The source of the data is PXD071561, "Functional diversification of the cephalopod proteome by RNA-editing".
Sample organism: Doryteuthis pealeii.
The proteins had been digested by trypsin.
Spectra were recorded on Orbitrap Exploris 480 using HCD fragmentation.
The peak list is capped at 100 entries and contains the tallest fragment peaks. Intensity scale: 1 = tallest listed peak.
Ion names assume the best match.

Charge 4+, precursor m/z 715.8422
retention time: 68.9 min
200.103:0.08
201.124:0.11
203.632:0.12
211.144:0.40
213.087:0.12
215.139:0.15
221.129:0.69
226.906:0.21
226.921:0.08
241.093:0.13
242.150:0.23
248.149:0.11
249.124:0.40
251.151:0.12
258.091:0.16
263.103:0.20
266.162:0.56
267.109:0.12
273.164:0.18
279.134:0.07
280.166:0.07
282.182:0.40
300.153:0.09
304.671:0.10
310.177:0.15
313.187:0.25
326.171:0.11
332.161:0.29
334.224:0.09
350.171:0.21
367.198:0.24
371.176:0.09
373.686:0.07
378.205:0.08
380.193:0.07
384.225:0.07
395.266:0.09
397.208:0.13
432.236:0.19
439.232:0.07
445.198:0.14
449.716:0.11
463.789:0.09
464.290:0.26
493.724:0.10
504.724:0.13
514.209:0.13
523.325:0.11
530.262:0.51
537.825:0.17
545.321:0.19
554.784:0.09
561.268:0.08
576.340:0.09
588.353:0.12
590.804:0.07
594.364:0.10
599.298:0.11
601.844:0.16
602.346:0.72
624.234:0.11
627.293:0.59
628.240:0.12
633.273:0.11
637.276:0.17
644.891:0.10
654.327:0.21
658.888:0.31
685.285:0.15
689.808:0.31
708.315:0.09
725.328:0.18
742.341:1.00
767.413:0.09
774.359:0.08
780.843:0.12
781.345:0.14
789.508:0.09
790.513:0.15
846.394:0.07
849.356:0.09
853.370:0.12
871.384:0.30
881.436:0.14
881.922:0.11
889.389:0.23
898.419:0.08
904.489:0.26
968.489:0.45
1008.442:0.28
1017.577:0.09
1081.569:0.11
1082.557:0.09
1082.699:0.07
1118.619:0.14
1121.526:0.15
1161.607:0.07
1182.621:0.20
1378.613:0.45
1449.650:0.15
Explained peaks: 310.177 -> y2 +YK; 367.198 -> y3 +G; 530.262 -> y4 +Y; 742.341 -> y6 +PD; 871.384 -> y7 +E; 1008.442 -> y8 +H; 504.724 -> y8^2; 1121.526 -> y9 +L; 561.268 -> y9^2; 1378.613 -> y11 +PC(cam); 689.808 -> y11^2; 1449.650 -> y12 +A; 725.328 -> y12^2; 266.162 -> b2 +HK; 514.209 -> b4 +PC(triox); 627.293 -> b5 +L; 774.359 -> b6 +F; 889.389 -> b7 +D; 445.198 -> b7^2; 493.724 -> b8^2 +P; 350.171 -> y3-NH3; 853.370 -> y7-H2O; 780.843 -> y13-NH3^2; 248.149 -> b2-H2O; 599.298 -> a5; 282.182 -> int. PLA; 313.187 -> int. ALQ; 326.171 -> int. DPL; 371.176 -> int. PC(cam)L; 380.193 -> int. LHE; 384.225 -> int. ALQA; 395.266 -> int. PLAL; 397.208 -> int. DPLA; 523.325 -> int. PLALQ; 594.364 -> int. PLALQA; 624.234 -> int. PC(triox)LFD; 637.276 -> int. PC(cam)LHE; 781.345 -> y13-NH3^2 M+1
ID: HKPC(triox)LFDPLALQAPC(cam)LHEPDYGYK (highly likely)
Formula: C129H190N32O38S2
Precursor mass error: +1.3 ppm
Intensity explained: 45%